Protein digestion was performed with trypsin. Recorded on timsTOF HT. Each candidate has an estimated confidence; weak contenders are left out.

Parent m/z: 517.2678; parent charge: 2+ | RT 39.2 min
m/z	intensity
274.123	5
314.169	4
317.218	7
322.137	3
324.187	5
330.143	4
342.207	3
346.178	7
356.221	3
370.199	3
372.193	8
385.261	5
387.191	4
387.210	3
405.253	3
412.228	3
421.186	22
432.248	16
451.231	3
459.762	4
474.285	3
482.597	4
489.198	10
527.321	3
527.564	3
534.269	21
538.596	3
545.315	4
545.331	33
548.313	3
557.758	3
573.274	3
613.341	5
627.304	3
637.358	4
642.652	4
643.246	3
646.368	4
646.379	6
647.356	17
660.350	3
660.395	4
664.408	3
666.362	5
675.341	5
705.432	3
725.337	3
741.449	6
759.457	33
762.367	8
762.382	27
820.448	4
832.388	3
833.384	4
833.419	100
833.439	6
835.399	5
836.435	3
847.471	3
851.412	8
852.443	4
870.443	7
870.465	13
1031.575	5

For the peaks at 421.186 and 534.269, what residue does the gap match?
The step is 113.083; leucine or isoleucine (L/I) has residue mass 113.084 and matches it.

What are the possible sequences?
#1 SIADILC[Carbamidomethyl]NK 0.99

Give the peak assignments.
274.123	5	?
314.169	4	?
317.218	7	?
322.137	3	?
324.187	5	?
330.143	4	?
342.207	3	?
346.178	7	?
356.221	3	?
370.199	3	?
372.193	8	?
385.261	5	?
387.191	4	b4
387.210	3	int ILC[Carbamidomethyl]
405.253	3	?
412.228	3	?
421.186	22	y3
432.248	16	?
451.231	3	?
459.762	4	?
474.285	3	?
482.597	4	?
489.198	10	?
527.321	3	?
527.564	3	?
534.269	21	y4
538.596	3	?
545.315	4	?
545.331	33	?
548.313	3	?
557.758	3	?
573.274	3	?
613.341	5	?
627.304	3	?
637.358	4	?
642.652	4	?
643.246	3	?
646.368	4	?
646.379	6	?
647.356	17	y5
660.350	3	?
660.395	4	?
664.408	3	?
666.362	5	?
675.341	5	?
705.432	3	?
725.337	3	?
741.449	6	?
759.457	33	?
762.367	8	?
762.382	27	y6
820.448	4	?
832.388	3	?
833.384	4	?
833.419	100	y7
833.439	6	?
835.399	5	?
836.435	3	?
847.471	3	?
851.412	8	?
852.443	4	?
870.443	7	?
870.465	13	?
1031.575	5	?

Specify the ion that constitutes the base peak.
The peak at m/z 833.419 comes from y7, that is, the last 7 residues (ADILCNK), charge 1+.